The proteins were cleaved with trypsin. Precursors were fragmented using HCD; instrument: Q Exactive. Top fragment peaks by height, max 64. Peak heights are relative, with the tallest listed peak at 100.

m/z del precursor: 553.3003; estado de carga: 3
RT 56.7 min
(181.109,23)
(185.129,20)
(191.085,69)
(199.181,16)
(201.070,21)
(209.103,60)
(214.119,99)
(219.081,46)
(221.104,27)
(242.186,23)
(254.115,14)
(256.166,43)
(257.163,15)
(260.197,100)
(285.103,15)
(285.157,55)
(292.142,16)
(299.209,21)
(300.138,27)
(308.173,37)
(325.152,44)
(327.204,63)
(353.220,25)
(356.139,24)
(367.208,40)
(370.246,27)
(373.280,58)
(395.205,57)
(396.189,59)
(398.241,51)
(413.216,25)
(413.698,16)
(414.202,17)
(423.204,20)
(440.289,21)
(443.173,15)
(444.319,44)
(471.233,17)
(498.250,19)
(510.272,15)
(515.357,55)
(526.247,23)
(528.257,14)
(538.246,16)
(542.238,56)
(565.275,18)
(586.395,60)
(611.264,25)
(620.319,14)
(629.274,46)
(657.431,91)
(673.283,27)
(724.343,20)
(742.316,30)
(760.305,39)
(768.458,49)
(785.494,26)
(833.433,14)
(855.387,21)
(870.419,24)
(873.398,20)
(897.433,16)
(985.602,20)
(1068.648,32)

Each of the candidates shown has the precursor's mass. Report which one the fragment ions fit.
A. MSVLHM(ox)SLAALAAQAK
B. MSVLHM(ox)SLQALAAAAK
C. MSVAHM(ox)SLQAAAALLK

C

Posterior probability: 98%
Assignments: 191.085 a2, 201.070 b2-H2O, 214.119 internal AAA, 219.081 b2, 242.186 y2-H2O, 256.166 internal AAL, 260.197 y2, 285.157 internal AAAA, 300.138 b3-H2O, 308.173 internal VAH, 327.204 internal AAAL, 356.139 internal AHM(ox), 373.280 y3, 395.205 internal SVAH, 443.173 internal AHM(ox)S, 444.319 y4, 498.250 a5, 515.357 y5, 526.247 b5, 586.395 y6, 657.431 y7, 673.283 b6, 760.305 b7, 768.458 y8-NH3, 785.494 y8, 855.387 b8-H2O, 873.398 b8, 985.602 y10, 1068.648 y11-CH4SO